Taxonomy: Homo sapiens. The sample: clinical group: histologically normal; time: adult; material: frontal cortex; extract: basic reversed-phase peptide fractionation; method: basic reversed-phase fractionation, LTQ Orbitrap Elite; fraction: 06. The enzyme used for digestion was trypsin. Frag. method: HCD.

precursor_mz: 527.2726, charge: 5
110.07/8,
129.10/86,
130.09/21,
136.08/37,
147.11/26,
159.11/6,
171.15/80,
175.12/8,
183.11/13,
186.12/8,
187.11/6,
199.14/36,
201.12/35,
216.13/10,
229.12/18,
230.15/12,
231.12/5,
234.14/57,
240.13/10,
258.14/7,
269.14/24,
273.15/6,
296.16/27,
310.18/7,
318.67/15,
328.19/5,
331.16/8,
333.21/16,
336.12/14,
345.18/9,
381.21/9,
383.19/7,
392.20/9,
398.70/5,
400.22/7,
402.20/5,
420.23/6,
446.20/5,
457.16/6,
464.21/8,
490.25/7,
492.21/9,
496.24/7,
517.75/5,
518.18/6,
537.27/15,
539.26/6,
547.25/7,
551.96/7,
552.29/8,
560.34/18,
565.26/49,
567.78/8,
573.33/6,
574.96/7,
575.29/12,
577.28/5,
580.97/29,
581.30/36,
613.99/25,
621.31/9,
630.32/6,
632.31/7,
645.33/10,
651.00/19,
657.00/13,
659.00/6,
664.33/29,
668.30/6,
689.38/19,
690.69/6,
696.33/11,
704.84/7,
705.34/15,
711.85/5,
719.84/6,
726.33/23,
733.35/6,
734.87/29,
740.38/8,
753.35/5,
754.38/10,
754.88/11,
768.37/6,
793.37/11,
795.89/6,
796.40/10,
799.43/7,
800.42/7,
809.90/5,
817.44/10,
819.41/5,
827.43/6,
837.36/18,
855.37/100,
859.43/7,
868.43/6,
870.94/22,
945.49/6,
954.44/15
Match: TKDGYVEVSGKHEEKQQEGGIVSK
How sure: 0.99
Precursor mass error: +4.8 ppm
Observed mass: 2631.327 Da
Fragment matches:
m/z 110.07: imm. H
m/z 129.10: y1-H2O
m/z 130.09: y1-NH3
m/z 136.08: imm. Y
m/z 147.11: y1
m/z 216.13: y2-H2O
m/z 230.15: b2
m/z 234.14: y2
m/z 273.15: int(SGK)
m/z 310.18: int(VEV-H2O)
m/z 328.19: int(VEV)
m/z 333.21: y3
m/z 336.12: int(DGY)
m/z 345.18: b3
m/z 400.22: y8-H2O 2+
m/z 402.20: b4
m/z 464.21: int(KDGY)
m/z 490.25: y13 3+
m/z 537.27: a5
m/z 547.25: b5-H2O
m/z 551.96: y15 3+
m/z 552.29: y15 3+ 13C
m/z 560.34: y6
m/z 565.26: b5
m/z 580.97: y16 3+
m/z 581.30: y16 3+ 13C
m/z 613.99: y17 3+
m/z 657.00: y18 3+
m/z 664.33: b6
m/z 689.38: y7
m/z 734.87: y13 2+
m/z 793.37: b7
m/z 799.43: y8-H2O
m/z 800.42: y8-NH3
m/z 817.44: y8
m/z 827.43: y15 2+
m/z 870.94: y16 2+
m/z 945.49: y9